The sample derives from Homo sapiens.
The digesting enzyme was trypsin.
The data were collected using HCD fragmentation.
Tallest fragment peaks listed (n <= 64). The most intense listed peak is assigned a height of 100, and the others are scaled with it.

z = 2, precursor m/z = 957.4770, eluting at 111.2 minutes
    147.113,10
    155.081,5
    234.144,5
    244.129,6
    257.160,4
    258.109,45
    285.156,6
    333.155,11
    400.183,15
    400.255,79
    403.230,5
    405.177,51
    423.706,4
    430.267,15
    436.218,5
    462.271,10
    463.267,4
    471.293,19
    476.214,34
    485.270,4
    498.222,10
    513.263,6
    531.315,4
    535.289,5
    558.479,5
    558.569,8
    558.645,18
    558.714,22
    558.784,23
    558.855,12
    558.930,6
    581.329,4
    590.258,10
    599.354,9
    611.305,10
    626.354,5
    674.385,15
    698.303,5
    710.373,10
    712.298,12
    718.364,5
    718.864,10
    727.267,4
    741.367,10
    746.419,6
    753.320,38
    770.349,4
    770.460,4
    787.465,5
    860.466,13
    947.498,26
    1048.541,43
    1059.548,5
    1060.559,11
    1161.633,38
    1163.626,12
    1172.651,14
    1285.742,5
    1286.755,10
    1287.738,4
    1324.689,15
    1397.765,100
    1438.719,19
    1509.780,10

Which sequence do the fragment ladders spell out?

The precursor ion (m/z 957.4770, charge 2+) has a neutral mass of 1912.939 Da.

y series, reading in from the C-terminus, initial value water plus a proton (19.018):
y1 147.113: +128.095 = K
y? 400.255: +253.142 = possibly P + R
y? 471.293: +71.038 = A
y? 599.354: +128.061 = Q
y? 746.419: +147.065 = F
y? 860.466: +114.047 = N
y? 947.498: +87.032 = S
y? 1048.541: +101.043 = T
y? 1161.633: +113.092 = L/I
y? 1324.689: +163.056 = Y
y? 1438.719: +114.030 = N
Going from the last y ion to the whole peptide (MH+): 475.23 = residues left unassigned

The b ladder begins at 1.007 (a proton) and is read from the N-terminus:
b2 258.109: +257.102 = possibly A + W, or C(+57.02) + P, or E + Q
b3 405.177: +147.068 = F
b4 476.214: +71.037 = A
b5 590.258: +114.044 = N
b6 753.320: +163.062 = Y

Sequence with mass gaps: <gap 257.102>FANYLTSNFQA<gap 253.142>K. Each L may be isoleucine.

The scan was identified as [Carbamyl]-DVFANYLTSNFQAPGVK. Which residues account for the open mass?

Gap 257.102 -> [Carbamyl]-DV (257.101)
Gap 253.142 -> PGV (253.143)
Whole peptide: calculated 1912.932 Da, measured 1912.939.

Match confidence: 0.99
Peak labels: 400.255 -> y4, 405.177 -> b3, 258.109 -> b2, 1048.541 -> y10, 1161.633 -> y11, 753.320 -> b6, 476.214 -> b4, 947.498 -> y9, 471.293 -> y5, 1438.719 -> y13, 1324.689 -> y12, 860.466 -> y8, 333.155 -> int(FAN), 590.258 -> b5, 1509.780 -> y14, 147.113 -> y1, 599.354 -> y6, 746.419 -> y7, 155.081 -> int(PG)
Probable second peptide in the scan: DLNGILLLDTALQTPVSK, charge 2, m/z 956.04; its peaks: 234.144 -> y2, 400.183 -> b4, 430.267 -> y4, 513.263 -> b5, 531.315 -> y5, 626.354 -> b6, 1172.651 -> y11, 1285.742 -> y12